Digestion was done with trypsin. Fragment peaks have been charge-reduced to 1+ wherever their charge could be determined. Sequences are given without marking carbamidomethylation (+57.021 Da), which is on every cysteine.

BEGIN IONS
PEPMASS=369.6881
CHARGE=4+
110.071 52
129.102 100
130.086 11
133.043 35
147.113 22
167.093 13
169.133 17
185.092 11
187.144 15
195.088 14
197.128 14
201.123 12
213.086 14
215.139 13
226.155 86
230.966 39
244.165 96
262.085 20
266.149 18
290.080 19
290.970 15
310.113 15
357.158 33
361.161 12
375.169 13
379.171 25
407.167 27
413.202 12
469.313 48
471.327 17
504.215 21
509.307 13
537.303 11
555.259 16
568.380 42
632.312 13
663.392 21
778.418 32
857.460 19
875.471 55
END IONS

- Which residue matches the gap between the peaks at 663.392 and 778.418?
  The spacing comes out at 115.026. That corresponds to aspartate (D), residue mass 115.027.

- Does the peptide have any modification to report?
  No, none to report.

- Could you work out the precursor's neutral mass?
  Using (m/z − 1.00728) × 4, the mass is 1474.723 Da.

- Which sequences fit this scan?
  LTCEPPDGHPKPK
Reliability: 99%

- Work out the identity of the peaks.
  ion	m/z
y1	147.113
y2	244.165
y4	469.313
y6	663.392
y7	778.418
y8	875.471
b2	215.139
b3	375.169
b4	504.215
y1-H2O	129.102
y1-NH3	130.086
y2-H2O	226.155
y8-H2O	857.460
b2-H2O	197.128
b3-H2O	357.158
a2	187.144
internal GH-CO	167.093
internal PD-CO	185.092
internal GH	195.088
internal PD	213.086
internal TC	262.085
internal CE	290.080
internal DGH	310.113
internal PDGH	407.167
internal PDGHPK	632.312
imm. H	110.071
imm. C(cam)	133.043

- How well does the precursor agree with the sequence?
  Error -0.4 ppm vs. calculated m/z 369.6882.